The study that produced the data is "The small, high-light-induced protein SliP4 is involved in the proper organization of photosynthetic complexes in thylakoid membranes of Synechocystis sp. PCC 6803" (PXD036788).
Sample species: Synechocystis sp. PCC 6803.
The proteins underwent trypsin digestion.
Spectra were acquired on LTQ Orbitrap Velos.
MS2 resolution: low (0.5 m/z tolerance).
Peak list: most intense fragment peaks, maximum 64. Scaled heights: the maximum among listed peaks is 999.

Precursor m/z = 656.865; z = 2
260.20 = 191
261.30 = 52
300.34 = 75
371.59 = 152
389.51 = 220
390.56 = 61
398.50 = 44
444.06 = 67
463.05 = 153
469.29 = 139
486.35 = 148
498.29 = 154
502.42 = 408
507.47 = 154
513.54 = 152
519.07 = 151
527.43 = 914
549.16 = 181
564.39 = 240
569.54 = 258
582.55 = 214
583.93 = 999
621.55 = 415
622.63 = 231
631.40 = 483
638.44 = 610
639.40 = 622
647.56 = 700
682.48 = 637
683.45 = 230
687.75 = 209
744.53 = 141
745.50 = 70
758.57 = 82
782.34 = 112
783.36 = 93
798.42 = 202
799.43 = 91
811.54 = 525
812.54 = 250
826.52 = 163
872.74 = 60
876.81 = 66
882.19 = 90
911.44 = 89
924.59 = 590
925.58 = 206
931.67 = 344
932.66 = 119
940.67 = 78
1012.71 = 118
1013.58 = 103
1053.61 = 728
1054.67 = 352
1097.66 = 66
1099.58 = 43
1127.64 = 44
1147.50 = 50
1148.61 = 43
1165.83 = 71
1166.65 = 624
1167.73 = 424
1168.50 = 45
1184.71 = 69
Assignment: RNVQALEIELQ 99%
Modified residues: none; Formula: C56H97N17O19; Bonds covered: 7 of 10; Source protein: Keratin, type I cytoskeletal 10 (KRT10, P13645); Residues: 370-380; Protein's organism: Homo sapiens; Termini: one end was not made by the enzyme; Stretches of unproven order: R1-Q4
Peak identities:
* 260.20 = y2
* 502.42 = y4
* 631.40 = y5
* 744.53 = y6
* 498.29 = b4
* 682.48 = b6
* 811.54 = b7
* 924.59 = b8
* 463.05 = b8++
* 1053.61 = b9
* 527.43 = b9++
* 1166.65 = b10
* 583.93 = b10++
* 683.45 = b6 iso1
* 745.50 = y6 iso1
* 812.54 = b7 iso1
* 1054.67 = b9 iso1
* 1167.73 = b10 iso1